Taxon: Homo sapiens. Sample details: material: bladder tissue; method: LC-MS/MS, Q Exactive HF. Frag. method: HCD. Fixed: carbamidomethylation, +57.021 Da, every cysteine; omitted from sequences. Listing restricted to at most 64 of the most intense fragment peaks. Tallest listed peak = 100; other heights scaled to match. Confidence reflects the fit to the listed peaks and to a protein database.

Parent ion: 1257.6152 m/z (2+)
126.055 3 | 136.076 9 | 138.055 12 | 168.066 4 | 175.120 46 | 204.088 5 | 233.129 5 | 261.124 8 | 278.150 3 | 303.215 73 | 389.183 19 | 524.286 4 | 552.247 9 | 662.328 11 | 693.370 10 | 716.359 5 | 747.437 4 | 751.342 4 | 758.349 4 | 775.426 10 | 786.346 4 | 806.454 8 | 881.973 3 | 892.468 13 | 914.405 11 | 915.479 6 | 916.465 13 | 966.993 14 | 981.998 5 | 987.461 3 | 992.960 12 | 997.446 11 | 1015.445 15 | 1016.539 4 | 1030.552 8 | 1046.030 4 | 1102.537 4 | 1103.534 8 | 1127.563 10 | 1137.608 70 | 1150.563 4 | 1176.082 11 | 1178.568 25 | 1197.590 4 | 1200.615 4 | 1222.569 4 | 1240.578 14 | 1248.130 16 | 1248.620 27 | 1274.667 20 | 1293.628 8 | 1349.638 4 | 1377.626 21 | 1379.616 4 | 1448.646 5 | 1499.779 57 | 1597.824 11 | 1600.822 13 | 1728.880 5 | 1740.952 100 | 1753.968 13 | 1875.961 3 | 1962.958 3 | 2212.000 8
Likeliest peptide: YPYQSFQTPQHPSFLFQDKR - 0.99
Modifications: none
Molecular formula: C118H164N30O32
Calculated monoisotopic mass: 2513.2128 Da
Explained intensity: 60%
Protein: Galectin-3-binding protein (LGALS3BP, Q08380)
Location: 456-475
Species: Homo sapiens
Explained peaks: {"immonium Y": 136.08, "y1": 175.12, "a2": 233.13, "b2": 261.12, "y2": 303.22, "PYQ internal": 389.18, "b4": 552.25, "y5": 693.37, "PYQSFQ internal": 751.34, "a6": 758.35, "b6": 786.35, "y6": 806.45, "b7": 914.41, "y16 2+": 982.00, "a8": 987.46, "b8-H2O": 997.45, "b8": 1015.45, "y17 2+": 1046.03, "y18 2+": 1127.56, "y9": 1137.61, "y19 2+": 1176.08, "b10-H2O": 1222.57, "b10": 1240.58, "parent-H2O 2+": 1248.62, "y10": 1274.67, "a11": 1349.64, "b11": 1377.63, "y12": 1499.78, "y13": 1600.82, "y14": 1728.88, "y15": 1875.96, "b18": 2212.00}